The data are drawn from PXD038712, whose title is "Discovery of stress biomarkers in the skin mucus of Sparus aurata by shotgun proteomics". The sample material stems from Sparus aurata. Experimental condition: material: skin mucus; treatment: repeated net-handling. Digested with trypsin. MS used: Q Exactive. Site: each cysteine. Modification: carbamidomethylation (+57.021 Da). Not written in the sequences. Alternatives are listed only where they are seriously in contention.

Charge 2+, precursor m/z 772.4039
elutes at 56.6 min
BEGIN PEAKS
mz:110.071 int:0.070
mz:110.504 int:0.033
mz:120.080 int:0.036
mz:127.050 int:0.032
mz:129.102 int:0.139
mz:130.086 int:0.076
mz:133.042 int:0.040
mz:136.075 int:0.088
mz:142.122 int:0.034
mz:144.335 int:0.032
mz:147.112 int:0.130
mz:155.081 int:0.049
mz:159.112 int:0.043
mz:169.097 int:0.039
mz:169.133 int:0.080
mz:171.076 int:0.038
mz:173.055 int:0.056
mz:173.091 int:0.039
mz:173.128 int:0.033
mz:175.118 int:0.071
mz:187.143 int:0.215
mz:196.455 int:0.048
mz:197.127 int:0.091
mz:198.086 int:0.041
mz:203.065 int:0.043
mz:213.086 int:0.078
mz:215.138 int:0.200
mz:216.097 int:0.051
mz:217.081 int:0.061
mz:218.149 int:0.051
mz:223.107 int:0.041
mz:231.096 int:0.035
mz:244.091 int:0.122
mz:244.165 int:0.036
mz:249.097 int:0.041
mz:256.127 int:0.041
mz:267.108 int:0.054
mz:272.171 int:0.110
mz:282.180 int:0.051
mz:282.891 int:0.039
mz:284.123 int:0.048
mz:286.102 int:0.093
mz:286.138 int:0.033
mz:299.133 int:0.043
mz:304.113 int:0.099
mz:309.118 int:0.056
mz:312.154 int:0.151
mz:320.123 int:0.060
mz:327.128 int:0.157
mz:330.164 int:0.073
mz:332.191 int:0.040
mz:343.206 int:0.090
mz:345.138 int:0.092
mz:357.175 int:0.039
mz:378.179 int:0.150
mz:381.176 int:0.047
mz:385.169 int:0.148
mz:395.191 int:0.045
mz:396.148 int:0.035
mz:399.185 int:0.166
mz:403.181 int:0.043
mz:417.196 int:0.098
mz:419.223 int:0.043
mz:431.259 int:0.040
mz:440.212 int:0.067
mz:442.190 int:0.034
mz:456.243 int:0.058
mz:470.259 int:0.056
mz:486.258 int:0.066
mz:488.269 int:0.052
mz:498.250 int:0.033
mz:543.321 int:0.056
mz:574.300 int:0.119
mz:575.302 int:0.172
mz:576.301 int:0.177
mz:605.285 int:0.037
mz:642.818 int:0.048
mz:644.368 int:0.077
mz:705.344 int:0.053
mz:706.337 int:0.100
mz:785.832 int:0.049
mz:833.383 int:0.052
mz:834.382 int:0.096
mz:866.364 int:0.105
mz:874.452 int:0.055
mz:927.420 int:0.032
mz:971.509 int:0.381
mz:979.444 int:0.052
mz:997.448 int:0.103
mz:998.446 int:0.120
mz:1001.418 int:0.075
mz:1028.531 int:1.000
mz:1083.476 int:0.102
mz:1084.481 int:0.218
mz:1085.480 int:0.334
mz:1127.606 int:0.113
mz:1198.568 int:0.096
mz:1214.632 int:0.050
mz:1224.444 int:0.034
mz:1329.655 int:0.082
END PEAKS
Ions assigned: y1 = 175.118 | y2 = 272.171 | y3 = 343.206 | y5 = 543.321 | y6 = 644.368 | y8 = 874.452 | y9 = 971.509 | y9^2 = 486.258 | y10 = 1028.531 | y11 = 1127.606 | y12 = 1214.632 | y13 = 1329.655 | b2 = 215.138 | b3 = 330.164 | b4 = 417.196 | b2-H2O = 197.127 | b3-H2O = 312.154 | b4-H2O = 399.185 | b5-H2O = 498.250 | a2 = 187.143 | internal GPT = 256.127 | internal IAP = 282.180 | internal TDS-H2O = 286.102 | internal TDS = 304.113 | internal GPTE = 385.169 | internal TDSV = 403.181
Possible peptides:
  ITDSVGPTETSIAPR, firm
Precursor error: +2.8 ppm
Intensity explained: 41%
Bonds covered: 11 of 14
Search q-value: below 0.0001
Protein's organism: Sparus aurata
Measured neutral mass: 1542.793 Da
Residues the ladder does not order: I1-T2, T8-E9, S11-I12